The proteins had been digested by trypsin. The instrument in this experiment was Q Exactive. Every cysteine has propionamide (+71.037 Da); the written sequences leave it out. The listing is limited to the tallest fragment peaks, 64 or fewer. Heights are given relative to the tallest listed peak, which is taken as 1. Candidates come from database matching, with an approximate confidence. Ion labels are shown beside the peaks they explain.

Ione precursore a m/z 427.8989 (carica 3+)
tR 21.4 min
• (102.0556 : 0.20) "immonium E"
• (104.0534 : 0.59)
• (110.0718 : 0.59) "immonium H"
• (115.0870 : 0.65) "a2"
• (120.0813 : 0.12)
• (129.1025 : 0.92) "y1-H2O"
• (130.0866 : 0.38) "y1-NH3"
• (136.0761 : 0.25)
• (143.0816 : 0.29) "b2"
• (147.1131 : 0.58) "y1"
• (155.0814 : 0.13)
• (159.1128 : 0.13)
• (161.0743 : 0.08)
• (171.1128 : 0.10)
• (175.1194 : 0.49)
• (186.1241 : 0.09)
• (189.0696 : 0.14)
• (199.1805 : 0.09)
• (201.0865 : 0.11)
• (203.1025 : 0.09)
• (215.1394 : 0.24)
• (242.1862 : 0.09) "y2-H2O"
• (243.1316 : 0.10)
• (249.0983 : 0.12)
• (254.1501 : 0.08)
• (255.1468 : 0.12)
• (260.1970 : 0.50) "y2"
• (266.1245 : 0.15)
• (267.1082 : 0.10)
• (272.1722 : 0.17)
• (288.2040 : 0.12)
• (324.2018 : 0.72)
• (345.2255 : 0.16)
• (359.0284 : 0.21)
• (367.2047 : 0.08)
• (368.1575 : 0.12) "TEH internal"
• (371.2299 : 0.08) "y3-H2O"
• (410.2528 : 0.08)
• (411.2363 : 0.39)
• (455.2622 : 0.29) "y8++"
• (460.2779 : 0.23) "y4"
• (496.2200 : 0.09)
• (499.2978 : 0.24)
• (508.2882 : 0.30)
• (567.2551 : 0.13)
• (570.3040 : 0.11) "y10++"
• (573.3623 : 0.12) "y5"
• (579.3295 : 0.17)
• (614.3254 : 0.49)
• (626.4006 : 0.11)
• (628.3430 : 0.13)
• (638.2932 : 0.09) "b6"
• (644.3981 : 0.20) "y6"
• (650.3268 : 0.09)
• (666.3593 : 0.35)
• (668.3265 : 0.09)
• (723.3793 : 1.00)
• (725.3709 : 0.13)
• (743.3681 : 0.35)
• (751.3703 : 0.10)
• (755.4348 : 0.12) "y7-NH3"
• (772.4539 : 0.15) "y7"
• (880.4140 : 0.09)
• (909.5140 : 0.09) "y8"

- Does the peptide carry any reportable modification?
  The answer is no.

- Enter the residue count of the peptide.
  The peptide is 12 residues long.

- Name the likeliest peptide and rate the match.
  AATEHQALAELK
Estimated probability: 0.99

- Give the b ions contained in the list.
  b2 and b6.

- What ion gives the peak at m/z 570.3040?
  For m/z 570.3040, the assignment is y10++: the last 10 residues (TEHQALAELK), charge 2+.

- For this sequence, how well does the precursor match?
  Computed m/z 427.8981, giving +1.9 ppm error.